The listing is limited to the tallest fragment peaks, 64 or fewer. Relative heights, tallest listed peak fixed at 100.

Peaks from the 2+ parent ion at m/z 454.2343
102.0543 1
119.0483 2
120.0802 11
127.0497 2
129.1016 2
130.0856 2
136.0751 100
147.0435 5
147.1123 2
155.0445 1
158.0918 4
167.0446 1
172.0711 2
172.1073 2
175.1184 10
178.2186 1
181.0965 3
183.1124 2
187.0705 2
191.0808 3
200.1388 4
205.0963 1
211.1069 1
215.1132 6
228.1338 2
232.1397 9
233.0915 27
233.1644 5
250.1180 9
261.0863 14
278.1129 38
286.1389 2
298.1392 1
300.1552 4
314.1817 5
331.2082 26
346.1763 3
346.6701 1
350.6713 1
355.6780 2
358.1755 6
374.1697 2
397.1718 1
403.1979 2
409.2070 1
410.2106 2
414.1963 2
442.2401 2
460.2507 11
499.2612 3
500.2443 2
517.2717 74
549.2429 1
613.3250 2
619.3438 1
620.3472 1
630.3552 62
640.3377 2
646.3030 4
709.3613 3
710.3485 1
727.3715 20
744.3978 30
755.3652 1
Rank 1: YNLGEVGR
Estimated confidence: near certain, 99%
Other contenders: none
Modified residues: none
Mass error: -2.1 ppm
Intensity explained: 80%
Bonds covered: 7 of 7
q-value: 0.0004
Protein match: DNA-directed RNA polymerase subunit beta (rpoB, A5FIJ3)
Residues: 355-362
Residues the ladder does not order: none
Ions assigned:
- 102.0543: Imm-E
- 136.0751: Imm-Y
- 158.0918: y1-NH3+
- 175.1184: y1+
- 187.0705: internal GE
- 200.1388: internal NL-CO
- 215.1132: y2-NH3+
- 228.1338: internal NL
- 232.1397: y2+
- 250.1180: a2+
- 261.0863: b2-NH3+
- 278.1129: b2+
- 286.1389: internal GEV
- 300.1552: internal LGE
- 314.1817: y3-NH3+
- 331.2082: y3+
- 374.1697: b3-NH3+
- 414.1963: internal NLGE
- 442.2401: y4-H2O+
- 460.2507: y4+
- 499.2612: y5-H2O+
- 500.2443: y5-NH3+
- 517.2717: y5+
- 613.3250: y6-NH3+
- 630.3552: y6+
- 727.3715: y7-NH3+
- 744.3978: y7+

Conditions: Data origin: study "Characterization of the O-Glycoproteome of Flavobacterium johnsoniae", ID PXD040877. Species sampled: Flavobacterium johnsoniae UW101. Cleavage enzyme: trypsin. The experiment used Orbitrap Fusion Lumos as its mass spectrometer.